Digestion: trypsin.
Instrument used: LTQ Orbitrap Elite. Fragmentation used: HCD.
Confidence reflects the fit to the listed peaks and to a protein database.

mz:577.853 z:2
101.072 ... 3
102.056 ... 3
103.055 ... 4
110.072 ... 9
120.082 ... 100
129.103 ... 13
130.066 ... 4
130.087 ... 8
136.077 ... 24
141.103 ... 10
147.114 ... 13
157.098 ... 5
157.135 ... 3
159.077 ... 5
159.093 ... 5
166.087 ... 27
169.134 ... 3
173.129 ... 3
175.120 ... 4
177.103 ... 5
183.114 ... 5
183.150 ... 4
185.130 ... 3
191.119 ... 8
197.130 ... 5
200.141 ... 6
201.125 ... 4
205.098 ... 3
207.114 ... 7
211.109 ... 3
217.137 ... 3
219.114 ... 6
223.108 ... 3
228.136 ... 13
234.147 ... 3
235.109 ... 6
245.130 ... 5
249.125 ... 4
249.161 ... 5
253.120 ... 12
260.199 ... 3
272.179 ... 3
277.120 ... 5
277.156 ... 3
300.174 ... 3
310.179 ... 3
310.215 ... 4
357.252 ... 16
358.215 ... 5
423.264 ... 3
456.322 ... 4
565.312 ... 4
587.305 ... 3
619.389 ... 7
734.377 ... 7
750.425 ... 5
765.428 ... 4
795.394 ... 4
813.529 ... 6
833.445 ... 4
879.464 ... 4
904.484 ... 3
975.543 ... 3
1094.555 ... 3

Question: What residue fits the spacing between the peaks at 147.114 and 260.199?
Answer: Gap: 113.085 | Match: leucine or isoleucine (L/I) | Residue mass: 113.084

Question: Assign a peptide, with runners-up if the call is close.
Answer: INNPFIVPLK (99%)

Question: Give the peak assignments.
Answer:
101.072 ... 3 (n/a)
102.056 ... 3 (n/a)
103.055 ... 4 (n/a)
110.072 ... 9 (n/a)
120.082 ... 100 (imm. F)
129.103 ... 13 (y1-H2O+)
130.066 ... 4 (n/a)
130.087 ... 8 (y1-NH3+)
136.077 ... 24 (n/a)
141.103 ... 10 (n/a)
147.114 ... 13 (y1+)
157.098 ... 5 (n/a)
157.135 ... 3 (n/a)
159.077 ... 5 (n/a)
159.093 ... 5 (n/a)
166.087 ... 27 (n/a)
169.134 ... 3 (n/a)
173.129 ... 3 (n/a)
175.120 ... 4 (n/a)
177.103 ... 5 (n/a)
183.114 ... 5 (n/a)
183.150 ... 4 (n/a)
185.130 ... 3 (n/a)
191.119 ... 8 (n/a)
197.130 ... 5 (n/a)
200.141 ... 6 (a2+)
201.125 ... 4 (n/a)
205.098 ... 3 (n/a)
207.114 ... 7 (n/a)
211.109 ... 3 (b2-NH3+)
217.137 ... 3 (n/a)
219.114 ... 6 (n/a)
223.108 ... 3 (n/a)
228.136 ... 13 (b2+)
234.147 ... 3 (n/a)
235.109 ... 6 (n/a)
245.130 ... 5 (n/a)
249.125 ... 4 (n/a)
249.161 ... 5 (n/a)
253.120 ... 12 (n/a)
260.199 ... 3 (y2+)
272.179 ... 3 (n/a)
277.120 ... 5 (n/a)
277.156 ... 3 (n/a)
300.174 ... 3 (n/a)
310.179 ... 3 (n/a)
310.215 ... 4 (int. IVP)
357.252 ... 16 (y3+)
358.215 ... 5 (int. PFI)
423.264 ... 3 (n/a)
456.322 ... 4 (y4+)
565.312 ... 4 (n/a)
587.305 ... 3 (n/a)
619.389 ... 7 (n/a)
734.377 ... 7 (n/a)
750.425 ... 5 (n/a)
765.428 ... 4 (n/a)
795.394 ... 4 (n/a)
813.529 ... 6 (y7+)
833.445 ... 4 (n/a)
879.464 ... 4 (n/a)
904.484 ... 3 (n/a)
975.543 ... 3 (n/a)
1094.555 ... 3 (n/a)

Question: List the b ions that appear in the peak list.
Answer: b2.